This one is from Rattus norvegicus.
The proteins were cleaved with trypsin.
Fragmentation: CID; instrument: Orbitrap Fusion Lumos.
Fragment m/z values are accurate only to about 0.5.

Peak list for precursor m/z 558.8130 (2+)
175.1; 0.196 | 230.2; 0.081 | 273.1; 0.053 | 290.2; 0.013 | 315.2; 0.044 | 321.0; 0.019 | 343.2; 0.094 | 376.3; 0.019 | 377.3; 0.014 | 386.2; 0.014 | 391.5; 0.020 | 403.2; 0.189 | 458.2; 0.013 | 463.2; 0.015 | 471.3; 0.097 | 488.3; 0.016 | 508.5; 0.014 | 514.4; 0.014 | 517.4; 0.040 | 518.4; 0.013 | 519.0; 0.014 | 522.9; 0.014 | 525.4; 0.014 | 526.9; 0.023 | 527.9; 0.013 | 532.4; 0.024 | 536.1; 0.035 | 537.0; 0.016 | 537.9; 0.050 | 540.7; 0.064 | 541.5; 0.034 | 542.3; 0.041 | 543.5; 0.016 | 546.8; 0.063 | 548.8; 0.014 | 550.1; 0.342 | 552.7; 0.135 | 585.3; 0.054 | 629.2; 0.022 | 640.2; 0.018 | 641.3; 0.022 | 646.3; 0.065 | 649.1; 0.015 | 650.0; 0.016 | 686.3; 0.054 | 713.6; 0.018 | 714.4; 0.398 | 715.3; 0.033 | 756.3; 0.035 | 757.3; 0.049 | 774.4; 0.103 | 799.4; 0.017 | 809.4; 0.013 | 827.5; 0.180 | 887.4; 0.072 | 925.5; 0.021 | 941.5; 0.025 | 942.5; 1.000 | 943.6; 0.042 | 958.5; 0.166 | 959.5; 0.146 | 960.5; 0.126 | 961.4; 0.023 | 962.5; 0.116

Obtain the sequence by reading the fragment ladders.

The precursor sits at m/z 558.8130 with charge 2+, so the neutral mass is 1115.611 Da.

y ladder from the C-terminus, baseline water + proton = 19.018:
y1 175.1: +156.1 = R
y3 403.2: +228.1 = a gap that could be D + L/I, or E + V, or M + P, or N + N
y5 646.3: +243.1 = a gap that could be D + Q, or E + N, or G + W, or R + S
y6 774.4: +128.1 = Q
How far from the last y ion to MH+? 342.2 = L/I with the terminal +229.16

b series | from N-terminus | start H+ (1.007):
b1 343.2: +342.2 = L/I with the terminal +229.16
b2 471.3: +128.1 = Q
b3 585.3: +114.0 = N
b4 714.4: +129.1 = E
b5 827.5: +113.1 = L/I
b6 942.5: +115.0 = D
From: last b ion; to: whole peptide (MH+ - H2O); difference: 156.1 = R

The match is [TMT6plex]-LQNEIDR (calculated mass 1115.614 Da). These steps cannot tell L from I.

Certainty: 98%
Assigned peaks: 942.5 (b(6)), 714.4 (b(4)), 550.1 (parent-H2O^2), 175.1 (y(1)), 403.2 (y(3)), 827.5 (b(5)), 774.4 (y(6)), 471.3 (b(2)), 343.2 (b(1)), 646.3 (y(5)), 585.3 (b(3)), 273.1 (y(2)-NH3), 757.3 (y(6)-NH3), 315.2 (a(1)), 943.6 (b(6) isotope), 756.3 (y(6)-H2O), 715.3 (b(4) isotope), 629.2 (y(5)-NH3), 925.5 (b(6)-NH3)